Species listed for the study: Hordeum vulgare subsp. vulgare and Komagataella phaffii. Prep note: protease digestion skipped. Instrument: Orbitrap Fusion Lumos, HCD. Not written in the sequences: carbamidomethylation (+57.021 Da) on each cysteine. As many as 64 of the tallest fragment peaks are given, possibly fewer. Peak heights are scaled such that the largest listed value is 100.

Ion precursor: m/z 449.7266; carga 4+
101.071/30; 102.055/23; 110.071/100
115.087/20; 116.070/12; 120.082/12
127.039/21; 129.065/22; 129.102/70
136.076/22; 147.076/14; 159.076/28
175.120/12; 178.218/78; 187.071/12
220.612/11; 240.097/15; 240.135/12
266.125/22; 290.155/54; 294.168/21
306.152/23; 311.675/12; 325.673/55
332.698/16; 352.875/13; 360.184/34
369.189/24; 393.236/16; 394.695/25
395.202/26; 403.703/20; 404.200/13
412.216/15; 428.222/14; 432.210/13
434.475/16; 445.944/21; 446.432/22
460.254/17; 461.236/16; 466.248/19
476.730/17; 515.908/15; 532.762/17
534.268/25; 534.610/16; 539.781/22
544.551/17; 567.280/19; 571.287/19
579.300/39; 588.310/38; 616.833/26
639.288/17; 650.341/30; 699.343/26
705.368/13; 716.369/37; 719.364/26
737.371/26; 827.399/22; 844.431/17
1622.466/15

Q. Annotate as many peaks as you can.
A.
460.254 y_4
588.310 y_5 +Q
716.369 y_6 +Q
844.431 y_7 +Q
294.168 b_2 +RH
393.236 b_3 +V
579.300 b_5 +AD
290.155 b_5++
650.341 b_6 +A
325.673 b_6++
737.371 b_7 +S
369.189 b_7++
476.730 b_9++ +SQ
571.287 y_5-NH3
699.343 y_6-NH3
827.399 y_7-NH3
719.364 b_7-H2O
360.184 b_7-H2O++
403.703 b_8-H2O++
159.076 internal-AS
187.071 internal-AD
101.071 immonium Q
110.071 immonium H

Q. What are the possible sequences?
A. RHVADASSQQQQRDLG
Reliability: high, 99%
Next best: none found